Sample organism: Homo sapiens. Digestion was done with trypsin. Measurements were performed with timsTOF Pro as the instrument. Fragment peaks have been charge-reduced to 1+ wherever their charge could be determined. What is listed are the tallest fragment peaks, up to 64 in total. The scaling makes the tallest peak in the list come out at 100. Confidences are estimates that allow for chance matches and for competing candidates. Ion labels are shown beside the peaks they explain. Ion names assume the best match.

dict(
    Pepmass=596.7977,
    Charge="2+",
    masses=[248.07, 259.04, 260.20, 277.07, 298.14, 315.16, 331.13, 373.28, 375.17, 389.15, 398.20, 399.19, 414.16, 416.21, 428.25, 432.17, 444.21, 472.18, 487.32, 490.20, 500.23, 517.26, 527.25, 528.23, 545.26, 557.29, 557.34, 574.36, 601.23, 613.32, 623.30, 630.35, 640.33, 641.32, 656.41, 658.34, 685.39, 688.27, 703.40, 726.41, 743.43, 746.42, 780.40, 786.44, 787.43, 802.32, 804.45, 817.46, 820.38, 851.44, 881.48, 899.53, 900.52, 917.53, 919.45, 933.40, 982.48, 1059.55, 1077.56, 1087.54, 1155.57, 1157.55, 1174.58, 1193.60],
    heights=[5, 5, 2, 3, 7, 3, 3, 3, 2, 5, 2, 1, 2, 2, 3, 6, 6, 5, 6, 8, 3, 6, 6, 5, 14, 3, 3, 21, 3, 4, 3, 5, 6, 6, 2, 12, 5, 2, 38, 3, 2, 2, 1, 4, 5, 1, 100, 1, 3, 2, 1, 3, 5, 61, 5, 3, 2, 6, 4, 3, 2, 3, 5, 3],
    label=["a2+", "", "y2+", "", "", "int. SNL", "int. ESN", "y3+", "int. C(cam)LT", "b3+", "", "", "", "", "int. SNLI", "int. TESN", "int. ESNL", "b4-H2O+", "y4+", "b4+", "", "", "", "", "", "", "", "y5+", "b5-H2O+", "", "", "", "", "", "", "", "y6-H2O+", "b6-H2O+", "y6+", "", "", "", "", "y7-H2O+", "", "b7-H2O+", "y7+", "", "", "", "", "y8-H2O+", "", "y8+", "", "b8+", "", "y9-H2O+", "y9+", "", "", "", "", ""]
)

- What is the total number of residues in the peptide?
  Residue count: 10.

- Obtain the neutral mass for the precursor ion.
  First m/z − 1.00728, then × 2: 1191.581 Da.

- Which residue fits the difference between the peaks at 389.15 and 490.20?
  Subtraction gives 101.05, which matches the residue mass of threonine (T) (101.05).

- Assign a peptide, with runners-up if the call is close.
  DC(cam)LTESNLIK
Reliability: high
Close rivals: none in contention

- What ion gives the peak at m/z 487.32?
  Assignment for m/z 487.32: y4+, i.e. the last 4 residues (NLIK), charge 1+.

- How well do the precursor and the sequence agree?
  Using the theoretical m/z of 596.7975, one obtains an error of +0.3 ppm.

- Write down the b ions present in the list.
  b3, b4 and b8.